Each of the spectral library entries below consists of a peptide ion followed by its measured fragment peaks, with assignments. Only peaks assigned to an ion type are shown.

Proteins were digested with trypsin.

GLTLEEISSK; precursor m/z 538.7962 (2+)
(102.056,12) immonium E
(143.116,100) a2
(197.128,12) int(LT-18)
(201.124,9) int(IS)
(215.139,21) int(LT)
(234.144,13) y2
(254.149,17) b3-18
(259.093,9) int(EE)
(272.161,21) b3
(321.178,36) y3
(367.236,6) b4-18
(372.176,9) int(LEE)
(434.265,17) y4
(563.304,28) y5
(674.335,16) y6-18
(692.346,96) y6
(805.431,55) y7
(888.463,5) y8-18
(906.477,65) y8
P(correct): 99%

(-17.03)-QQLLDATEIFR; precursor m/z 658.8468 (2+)
(120.082,52) immonium F
(175.119,19) y1
(240.102,50) b2
(322.190,12) y2
(325.188,27) a3
(353.182,59) b3
(435.274,9) y3
(564.314,11) y4
(665.365,25) y5
(736.399,56) y6
(851.425,100) y7
P(correct): 99%

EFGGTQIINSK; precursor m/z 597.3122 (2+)
(102.056,19) a1
(120.081,66) immonium F
(234.144,33) y2
(249.124,100) a2
(259.108,43) b2-18
(277.118,9) b2
(316.128,12) b3-18
(331.161,15) y3-17
(348.188,69) y3
(373.149,7) b4-18
(444.248,9) y4-17
(461.273,70) y4
(574.355,55) y5
(684.401,7) y6-18
(685.390,26) y6-17
(702.416,29) y6
(715.344,10) b7-18
(803.465,15) y7
(860.486,22) y8
(899.497,18) y9-18
(917.507,93) y9
P(correct): 99%

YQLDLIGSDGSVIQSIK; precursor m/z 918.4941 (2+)
(136.075,26) immonium Y
(275.103,6) b2-17
(292.129,36) b2
(342.203,9) int(LDL)
(347.229,5) y3
(405.214,8) b3
(470.263,4) int(QLDL)
(475.291,9) y4
(503.218,4) b4-17
(520.240,16) b4
(605.331,8) a5
(616.302,6) b5-17
(633.325,14) b5
(718.413,3) a6
(746.409,5) b6
(831.501,13) y8
(946.520,9) y9
(1033.553,15) y10
(1072.561,5) y11-18
(1090.573,100) y11
(1185.644,3) y12-18
(1203.658,39) y12
(1230.597,4) b12-18
(1316.743,12) y13
(1431.768,16) y14
(1544.856,13) y15
P(correct): 99%

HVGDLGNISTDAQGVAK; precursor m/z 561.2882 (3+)
(110.071,20) immonium H
(129.102,12) y1-18
(147.113,12) y1
(159.076,3) int(DA-28)
(161.092,4) int(ST-28)
(172.072,7) int(GN)
(187.072,1) int(DA)
(189.087,5) int(ST)
(209.139,18) a2
(218.150,14) y2
(237.135,25) b2
(257.125,2) int(AQG)
(261.637,2) b5^2
(276.146,2) b3-18
(290.148,4) b6^2
(304.114,4) int(STD)
(317.218,4) y3
(356.195,3) int(AQGV)
(374.237,16) y4
(391.171,3) b4-18
(409.184,24) b4
(430.214,2) y9-17^2
(485.275,6) y5-17
(494.274,6) a5
(522.267,24) b5
(551.295,4) a6
(573.339,19) y6
(579.289,30) b6
(665.332,13) a7
(688.363,23) y7
(693.331,100) b7
(771.393,3) y8-18
(789.410,28) y8
(806.417,10) b8
(876.443,48) y9
P(correct): 99%